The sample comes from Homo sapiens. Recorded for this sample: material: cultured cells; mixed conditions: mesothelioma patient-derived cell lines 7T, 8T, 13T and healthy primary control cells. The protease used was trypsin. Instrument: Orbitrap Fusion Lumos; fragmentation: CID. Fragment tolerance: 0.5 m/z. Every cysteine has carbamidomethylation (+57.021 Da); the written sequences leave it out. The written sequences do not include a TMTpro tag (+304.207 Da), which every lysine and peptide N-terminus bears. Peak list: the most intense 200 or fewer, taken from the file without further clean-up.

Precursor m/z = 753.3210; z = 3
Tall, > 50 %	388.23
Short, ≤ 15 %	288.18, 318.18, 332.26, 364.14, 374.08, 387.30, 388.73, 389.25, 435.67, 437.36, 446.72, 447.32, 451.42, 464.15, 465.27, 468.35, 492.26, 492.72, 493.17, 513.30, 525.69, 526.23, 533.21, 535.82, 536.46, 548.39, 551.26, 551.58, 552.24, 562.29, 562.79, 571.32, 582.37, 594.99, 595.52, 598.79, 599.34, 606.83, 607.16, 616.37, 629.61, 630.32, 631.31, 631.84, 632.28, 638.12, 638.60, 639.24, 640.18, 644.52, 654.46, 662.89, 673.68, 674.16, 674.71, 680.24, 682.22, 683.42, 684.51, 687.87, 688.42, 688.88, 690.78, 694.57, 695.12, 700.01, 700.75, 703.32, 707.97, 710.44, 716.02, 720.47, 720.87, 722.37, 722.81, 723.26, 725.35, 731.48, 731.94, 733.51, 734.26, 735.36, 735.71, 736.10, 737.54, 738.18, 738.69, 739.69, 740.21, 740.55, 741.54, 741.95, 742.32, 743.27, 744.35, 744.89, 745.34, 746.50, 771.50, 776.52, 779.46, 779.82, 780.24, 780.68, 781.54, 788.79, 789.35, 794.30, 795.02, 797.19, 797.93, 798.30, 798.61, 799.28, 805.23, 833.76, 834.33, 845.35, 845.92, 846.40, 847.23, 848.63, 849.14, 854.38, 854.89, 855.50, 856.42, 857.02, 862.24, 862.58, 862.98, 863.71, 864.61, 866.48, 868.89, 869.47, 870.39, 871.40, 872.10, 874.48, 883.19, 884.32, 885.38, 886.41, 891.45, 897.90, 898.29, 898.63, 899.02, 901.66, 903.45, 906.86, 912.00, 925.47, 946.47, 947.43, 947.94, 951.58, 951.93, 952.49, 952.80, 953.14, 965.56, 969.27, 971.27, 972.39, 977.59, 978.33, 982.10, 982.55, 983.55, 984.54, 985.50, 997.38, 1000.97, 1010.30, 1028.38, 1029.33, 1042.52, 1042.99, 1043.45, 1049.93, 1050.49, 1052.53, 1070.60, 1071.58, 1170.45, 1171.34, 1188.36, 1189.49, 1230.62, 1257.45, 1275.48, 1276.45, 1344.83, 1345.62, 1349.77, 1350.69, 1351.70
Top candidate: YLECISCGSSDMSCER - 90%
Mods: only the fixed ones
Molecular formula: C83[13C]7H145N23[15N]2O34S4
Calculated mass: 2256.9444 Da
Protein match: Urokinase plasminogen activator surface receptor (PLAUR, Q03405)
Organism: Homo sapiens
Neutral mass: 2256.941 Da
Order not fixed by the main ion series: Y1-E3, G8-S9, C14-R16
What each peak is: 464.15 -> y(3), 465.27 -> y(3) M+1, 551.26 -> y(4), 682.22 -> y(5), 683.42 -> y(5) M+1, 710.44 -> b(3), 797.19 -> y(6), 870.39 -> b(4), 884.32 -> y(7), 885.38 -> y(7) M+1, 983.55 -> b(5), 984.54 -> b(5) M+1, 1028.38 -> y(9), 1029.33 -> y(9) M+1, 1052.53 -> b(6)-H2O, 1070.60 -> b(6), 1071.58 -> b(6) M+1, 1275.48 -> y(11), 1276.45 -> y(11) M+1